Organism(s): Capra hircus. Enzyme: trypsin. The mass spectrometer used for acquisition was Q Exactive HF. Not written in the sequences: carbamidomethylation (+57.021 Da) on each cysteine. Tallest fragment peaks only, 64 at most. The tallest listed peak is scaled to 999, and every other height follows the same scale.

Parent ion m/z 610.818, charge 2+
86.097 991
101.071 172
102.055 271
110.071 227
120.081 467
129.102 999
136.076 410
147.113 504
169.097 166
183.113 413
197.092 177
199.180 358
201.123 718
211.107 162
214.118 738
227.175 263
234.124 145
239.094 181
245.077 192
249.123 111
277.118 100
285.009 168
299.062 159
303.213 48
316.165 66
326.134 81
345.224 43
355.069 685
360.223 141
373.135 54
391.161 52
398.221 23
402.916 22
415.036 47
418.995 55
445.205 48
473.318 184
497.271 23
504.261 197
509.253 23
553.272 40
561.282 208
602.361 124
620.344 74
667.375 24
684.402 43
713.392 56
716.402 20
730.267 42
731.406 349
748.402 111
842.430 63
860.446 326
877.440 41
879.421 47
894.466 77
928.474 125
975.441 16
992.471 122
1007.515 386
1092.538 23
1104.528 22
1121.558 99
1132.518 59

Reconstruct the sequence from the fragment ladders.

The precursor, m/z 610.818 with charge state 2+, has neutral mass 1219.621 Da.

y ladder, read from the C-terminal end, beginning with water plus a proton (19.018):
y1 147.113: +128.095 = K
y2 303.213: +156.100 = R
y4 473.318: +170.105 = tentatively A + V, or G + L/I, order unknown
y5 602.361: +129.043 = E
y6 731.406: +129.045 = E
y7 860.446: +129.040 = E
y8 1007.515: +147.069 = F
y9 1121.558: +114.043 = N
Taking the last y ion from MH+ leaves 99.07 = V

These steps get as far as VNFEEE(170.105 Da)RK, leaving the gaps open.

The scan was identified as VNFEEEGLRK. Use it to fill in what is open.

170.105 = GL (calculated 170.106)
Its calculated mass is 1219.620 Da, and the precursor gives 1219.621.

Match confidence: 99%
Peak annotations:
y(1) 147.113
y(2) 303.213
y(4) 473.318
y(5) 602.361
y(6) 731.406
y(7) 860.446
y(8) 1007.515
y(8)(2+) 504.261
y(9) 1121.558
y(9)(2+) 561.282
b(2) 214.118
y(1)-H2O 129.102
y(6)-H2O 713.392
y(7)-H2O 842.430
y(9)-NH3 1104.528
b(2)-NH3 197.092
int. NFE 391.161
L/I immonium 86.097
E immonium 102.055
F immonium 120.081